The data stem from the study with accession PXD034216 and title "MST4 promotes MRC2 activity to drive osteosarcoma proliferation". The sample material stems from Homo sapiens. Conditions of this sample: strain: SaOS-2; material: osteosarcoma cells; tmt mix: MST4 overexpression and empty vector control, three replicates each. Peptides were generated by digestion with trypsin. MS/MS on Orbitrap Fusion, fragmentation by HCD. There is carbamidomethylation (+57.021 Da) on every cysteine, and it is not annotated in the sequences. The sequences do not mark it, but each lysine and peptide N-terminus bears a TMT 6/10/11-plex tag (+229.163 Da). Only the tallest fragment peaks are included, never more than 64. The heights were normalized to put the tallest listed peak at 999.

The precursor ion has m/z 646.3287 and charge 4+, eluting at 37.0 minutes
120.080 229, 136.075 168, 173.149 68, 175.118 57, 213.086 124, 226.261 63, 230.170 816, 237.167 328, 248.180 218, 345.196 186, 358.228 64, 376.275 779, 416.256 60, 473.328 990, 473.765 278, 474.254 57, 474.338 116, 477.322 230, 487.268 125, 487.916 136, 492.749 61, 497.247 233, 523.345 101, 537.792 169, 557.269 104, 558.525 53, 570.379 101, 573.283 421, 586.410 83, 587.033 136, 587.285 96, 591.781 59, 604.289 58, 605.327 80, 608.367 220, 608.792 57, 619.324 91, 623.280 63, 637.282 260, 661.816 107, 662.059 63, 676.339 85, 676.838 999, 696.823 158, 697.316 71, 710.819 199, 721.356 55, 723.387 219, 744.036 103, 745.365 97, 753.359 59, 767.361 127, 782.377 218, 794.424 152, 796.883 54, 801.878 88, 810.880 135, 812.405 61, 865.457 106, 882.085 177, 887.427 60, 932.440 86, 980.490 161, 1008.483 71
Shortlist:
* N(+0.98)KEDQYDHLDAADMTK, near certain, 99%
Mods: deamidation on N1 | Formula: C102[13C]12H179N24[15N]3O38S | Matched intensity: 48% | Cleavages seen: 14 of 15
Peak annotations: 376.275 y1+; 477.322 y2+; 608.367 y3+; 723.387 y4+; 794.424 y5+; 865.457 y6+; 980.490 y7+; 345.196 b1+; 416.256 b3++; 473.765 b4++; 537.792 b5++; 619.324 b6++; 676.838 b7++; 745.365 b8++; 497.247 b8+++; 573.283 b10+++; 136.075 imm. Y; 230.170 cleaved tag